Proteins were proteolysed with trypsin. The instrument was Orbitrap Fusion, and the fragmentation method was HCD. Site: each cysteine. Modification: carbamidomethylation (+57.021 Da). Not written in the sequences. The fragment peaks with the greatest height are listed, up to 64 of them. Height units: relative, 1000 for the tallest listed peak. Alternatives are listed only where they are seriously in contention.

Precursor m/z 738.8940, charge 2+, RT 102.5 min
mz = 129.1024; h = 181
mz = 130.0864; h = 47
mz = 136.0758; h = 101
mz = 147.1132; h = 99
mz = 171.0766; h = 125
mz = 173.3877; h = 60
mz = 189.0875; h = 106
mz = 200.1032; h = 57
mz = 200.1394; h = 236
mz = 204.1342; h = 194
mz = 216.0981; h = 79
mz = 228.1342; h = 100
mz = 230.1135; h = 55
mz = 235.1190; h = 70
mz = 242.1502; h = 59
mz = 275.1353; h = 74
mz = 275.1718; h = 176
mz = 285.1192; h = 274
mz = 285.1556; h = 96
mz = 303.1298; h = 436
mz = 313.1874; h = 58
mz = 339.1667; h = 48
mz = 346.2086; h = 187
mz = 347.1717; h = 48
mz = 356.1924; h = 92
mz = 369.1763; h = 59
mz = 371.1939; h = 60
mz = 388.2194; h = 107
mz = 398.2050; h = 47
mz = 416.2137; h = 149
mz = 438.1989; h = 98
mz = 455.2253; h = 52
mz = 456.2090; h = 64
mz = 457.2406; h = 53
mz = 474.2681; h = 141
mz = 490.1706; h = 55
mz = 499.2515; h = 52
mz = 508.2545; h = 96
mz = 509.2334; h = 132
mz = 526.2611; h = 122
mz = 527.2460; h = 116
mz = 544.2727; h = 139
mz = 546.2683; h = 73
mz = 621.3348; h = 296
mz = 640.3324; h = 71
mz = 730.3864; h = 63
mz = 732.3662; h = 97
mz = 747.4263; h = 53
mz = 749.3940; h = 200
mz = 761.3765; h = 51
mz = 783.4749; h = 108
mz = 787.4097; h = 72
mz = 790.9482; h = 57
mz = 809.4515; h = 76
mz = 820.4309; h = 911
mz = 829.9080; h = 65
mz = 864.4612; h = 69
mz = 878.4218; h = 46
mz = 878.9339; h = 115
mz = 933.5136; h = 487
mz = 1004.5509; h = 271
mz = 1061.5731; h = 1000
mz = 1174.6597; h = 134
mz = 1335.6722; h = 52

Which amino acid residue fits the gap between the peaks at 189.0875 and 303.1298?
That is a gap of 114.0423, so it matches asparagine (N) (residue mass 114.0429).

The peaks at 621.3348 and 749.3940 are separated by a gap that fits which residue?
Peak-to-peak difference 128.0592; matches glutamine (Q), residue mass 128.0586.

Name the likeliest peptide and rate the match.
  STNLGAIAQFQAAGK (0.99)

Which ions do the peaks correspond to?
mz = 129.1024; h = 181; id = y1-H2O
mz = 130.0864; h = 47; id = y1-NH3
mz = 136.0758; h = 101; id = ?
mz = 147.1132; h = 99; id = y1
mz = 171.0766; h = 125; id = b2-H2O
mz = 173.3877; h = 60; id = ?
mz = 189.0875; h = 106; id = b2
mz = 200.1032; h = 57; id = AQ internal
mz = 200.1394; h = 236; id = NL-CO internal
mz = 204.1342; h = 194; id = y2
mz = 216.0981; h = 79; id = TN internal
mz = 228.1342; h = 100; id = NL internal
mz = 230.1135; h = 55; id = ?
mz = 235.1190; h = 70; id = ?
mz = 242.1502; h = 59; id = LGA internal
mz = 275.1353; h = 74; id = a3
mz = 275.1718; h = 176; id = y3
mz = 285.1192; h = 274; id = b3-H2O
mz = 285.1556; h = 96; id = NLG internal
mz = 303.1298; h = 436; id = b3
mz = 313.1874; h = 58; id = IAQ internal
mz = 339.1667; h = 48; id = ?
mz = 346.2086; h = 187; id = y4
mz = 347.1717; h = 48; id = AQF internal
mz = 356.1924; h = 92; id = NLGA internal
mz = 369.1763; h = 59; id = ?
mz = 371.1939; h = 60; id = ?
mz = 388.2194; h = 107; id = a4
mz = 398.2050; h = 47; id = b4-H2O
mz = 416.2137; h = 149; id = b4
mz = 438.1989; h = 98; id = ?
mz = 455.2253; h = 52; id = b5-H2O
mz = 456.2090; h = 64; id = b5-NH3
mz = 457.2406; h = 53; id = y5-NH3
mz = 474.2681; h = 141; id = y5
mz = 490.1706; h = 55; id = ?
mz = 499.2515; h = 52; id = ?
mz = 508.2545; h = 96; id = ?
mz = 509.2334; h = 132; id = ?
mz = 526.2611; h = 122; id = b6-H2O
mz = 527.2460; h = 116; id = b6-NH3
mz = 544.2727; h = 139; id = b6
mz = 546.2683; h = 73; id = ?
mz = 621.3348; h = 296; id = y6
mz = 640.3324; h = 71; id = b7-NH3
mz = 730.3864; h = 63; id = p-NH3++
mz = 732.3662; h = 97; id = y7-NH3
mz = 747.4263; h = 53; id = ?
mz = 749.3940; h = 200; id = y7
mz = 761.3765; h = 51; id = ?
mz = 783.4749; h = 108; id = ?
mz = 787.4097; h = 72; id = ?
mz = 790.9482; h = 57; id = ?
mz = 809.4515; h = 76; id = ?
mz = 820.4309; h = 911; id = y8
mz = 829.9080; h = 65; id = ?
mz = 864.4612; h = 69; id = ?
mz = 878.4218; h = 46; id = ?
mz = 878.9339; h = 115; id = ?
mz = 933.5136; h = 487; id = y9
mz = 1004.5509; h = 271; id = y10
mz = 1061.5731; h = 1000; id = y11
mz = 1174.6597; h = 134; id = y12
mz = 1335.6722; h = 52; id = ?

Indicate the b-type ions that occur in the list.
b2, b3, b4 and b6.

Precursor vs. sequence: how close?
Error in ppm: +0.1 (calculated m/z 738.8939).

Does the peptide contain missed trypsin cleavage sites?
No missed sites.

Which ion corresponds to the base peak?
Assignment for m/z 1061.5731: y11, i.e. the last 11 residues (GAIAQFQAAGK), charge 1+.